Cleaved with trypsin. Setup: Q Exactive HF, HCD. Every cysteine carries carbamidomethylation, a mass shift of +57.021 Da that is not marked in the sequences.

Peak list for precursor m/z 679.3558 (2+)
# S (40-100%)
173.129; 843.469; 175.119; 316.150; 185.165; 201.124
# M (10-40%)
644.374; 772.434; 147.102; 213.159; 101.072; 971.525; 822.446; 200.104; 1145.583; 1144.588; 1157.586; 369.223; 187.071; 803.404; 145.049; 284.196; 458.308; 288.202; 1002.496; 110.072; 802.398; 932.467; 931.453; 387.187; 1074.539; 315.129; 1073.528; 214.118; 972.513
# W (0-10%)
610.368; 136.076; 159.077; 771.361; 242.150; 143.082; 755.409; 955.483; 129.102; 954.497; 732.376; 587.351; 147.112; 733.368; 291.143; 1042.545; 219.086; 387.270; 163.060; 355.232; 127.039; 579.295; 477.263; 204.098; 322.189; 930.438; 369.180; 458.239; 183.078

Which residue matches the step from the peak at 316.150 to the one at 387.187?
The match is alanine (A): gap 71.037, residue mass 71.037.

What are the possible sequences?
#1 SLDAQAQGEAVIR - confident, 99%

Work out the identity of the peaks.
{"101.072": "imm. Q", "159.077": "int DA-CO", "173.129": "a2", "175.119": "y1", "185.165": "int VI-CO", "187.071": "int DA", "200.104": "int AQ", "201.124": "b2", "213.159": "int VI", "284.196": "int AVI", "288.202": "y2", "315.129": "int DAQ", "316.150": "b3", "369.180": "b4-H2O", "387.187": "b4", "387.270": "y3", "458.308": "y4", "477.263": "y9-H2O^2", "579.295": "y11^2", "587.351": "y5", "644.374": "y6", "755.409": "y7-NH3", "771.361": "b8", "772.434": "y7", "843.469": "y8", "954.497": "y9-NH3", "971.525": "y9", "1157.586": "y11"}

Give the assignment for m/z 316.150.
m/z 316.150, ion b3, the first 3 residues (SLD), charge 1+.

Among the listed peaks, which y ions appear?
y1, y2, y3, y4, y5, y6, y7, y8, y9 and y11.

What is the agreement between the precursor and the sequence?
Computed m/z 679.3571, giving -2.0 ppm error.

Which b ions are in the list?
b2, b3, b4 and b8.